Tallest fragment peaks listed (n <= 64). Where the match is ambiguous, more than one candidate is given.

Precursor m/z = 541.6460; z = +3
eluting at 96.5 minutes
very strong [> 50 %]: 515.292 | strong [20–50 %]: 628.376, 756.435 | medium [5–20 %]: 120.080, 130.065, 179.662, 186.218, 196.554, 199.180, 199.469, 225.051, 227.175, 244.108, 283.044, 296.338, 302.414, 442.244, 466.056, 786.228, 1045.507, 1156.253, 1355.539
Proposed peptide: IIEVGQNLQIPSGVR
Estimated probability: 0.90
Could also be: none
Molecular formula: C71H123N21O22
Precursor mass error: +0.6 ppm
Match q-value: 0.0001
Neutral mass: 1621.916 Da
Identified fragments: a_2+ (199.180) | b_2+ (227.175) | y_5+ (515.292) | y_6+ (628.376) | y_7+ (756.435)

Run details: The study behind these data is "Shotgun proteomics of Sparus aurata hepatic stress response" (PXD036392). Taxon: Sparus aurata. Sample details: material: liver; trial: net handling; time: 45 days. Proteins were subjected to digestion with trypsin. What were the spectra measured on? Q Exactive.